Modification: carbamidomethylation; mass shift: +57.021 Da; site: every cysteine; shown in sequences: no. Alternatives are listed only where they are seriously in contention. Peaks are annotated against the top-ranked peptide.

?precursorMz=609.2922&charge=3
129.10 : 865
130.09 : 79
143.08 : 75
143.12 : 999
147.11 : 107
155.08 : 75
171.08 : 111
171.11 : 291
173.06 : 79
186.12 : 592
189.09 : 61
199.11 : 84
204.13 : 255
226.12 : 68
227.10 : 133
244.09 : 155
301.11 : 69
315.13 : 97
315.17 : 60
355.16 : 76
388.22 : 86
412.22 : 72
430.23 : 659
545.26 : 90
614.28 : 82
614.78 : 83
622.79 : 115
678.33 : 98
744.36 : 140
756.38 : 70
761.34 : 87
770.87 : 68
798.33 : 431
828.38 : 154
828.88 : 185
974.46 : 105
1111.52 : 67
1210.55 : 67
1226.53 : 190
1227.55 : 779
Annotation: 143.12 is a2, 129.10 is y1-18, 1227.55 is y12, 430.23 is y4, 186.12 is y2-18, 171.11 is b2, 204.13 is y2, 828.88 is y17^2+ iso1, 244.09 is int. QD, 828.38 is y17^2+, 744.36 is y7, 227.10 is int. PE, 147.11 is y1, 678.33 is y13^2+, 315.13 is int. AQD, 545.26 is y5, 199.11 is int. PE-28, 614.78 is y12^2+ iso1, 614.28 is y12^2+, 173.06 is int. DG, 130.09 is y1-17, 355.16 is int. PGAE, 155.08 is int. PG, 412.22 is y4-18, 301.11 is int. DGAG, 770.87 is y16^2+, 226.12 is int. PGA, 315.17 is y3-18
Candidate sequences:
1) AVDGAGKPGAEEAQDPEGK: 99%
Modified residues: none | Chemical formula: C75H120N22O31 | Theoretical neutral mass: 1824.8490 Da | Matched intensity: 82% | Cleavages seen: 9 of 18 | Protein match: Chromogranin-A (CHGA, P10645) | Position in protein: 276-294 | Protein's organism: Homo sapiens | Precursor neutral mass: 1824.855 Da | Stretches of unproven order: A1-V2, G4-G6, P8-E12, A13-Q14, P16-E17

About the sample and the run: Material from Homo sapiens was analysed. Experimental condition: material: colon mucosa biopsy (sigmoid); clinical group: ulcerative colitis (non-inflamed tissue); method: nanoLC C18, Q Exactive Plus, positive DDA, label-free. Fragmentation type: HCD.